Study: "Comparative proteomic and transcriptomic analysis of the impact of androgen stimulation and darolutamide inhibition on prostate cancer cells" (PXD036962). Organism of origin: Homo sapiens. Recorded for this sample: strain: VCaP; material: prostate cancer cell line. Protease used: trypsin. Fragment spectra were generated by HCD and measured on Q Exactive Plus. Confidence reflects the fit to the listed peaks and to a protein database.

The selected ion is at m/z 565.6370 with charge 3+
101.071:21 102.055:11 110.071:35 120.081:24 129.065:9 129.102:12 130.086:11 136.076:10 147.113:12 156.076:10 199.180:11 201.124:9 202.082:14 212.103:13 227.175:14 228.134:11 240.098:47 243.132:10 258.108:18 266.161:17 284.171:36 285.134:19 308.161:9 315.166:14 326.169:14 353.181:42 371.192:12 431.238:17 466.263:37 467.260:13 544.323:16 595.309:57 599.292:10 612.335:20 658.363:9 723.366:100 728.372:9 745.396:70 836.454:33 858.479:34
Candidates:
1) [Gln->pyro-Glu]-QEIIEQLLSNIFHK (90%)
Mods: cyclisation to pyroglutamate on the N-terminus; Elemental formula: C78H123N19O23; Calculated monoisotopic mass: 1693.9039 Da; Precursor error: -8.7 ppm; Matched intensity: 47%; From protein: Serine/threonine-protein phosphatase 6 regulatory subunit 3 (PPP6R3, Q5H9R7); Order not shown by the fragments: Q1-L7
Annotation: y6 (745.396); internal-IEQ-H2O (353.181); y2 (284.171); H immonium (110.071); y7 (858.479); F immonium (120.081); Q immonium (101.071); y3 (431.238); y2-H2O (266.161); y4 (544.323); a3 (326.169); internal-LSN (315.166); internal-IEQ (371.192); y1 (147.113); y1-H2O (129.102); E immonium (102.055); y1-NH3 (130.086); y6-NH3 (728.372); y5 (658.363)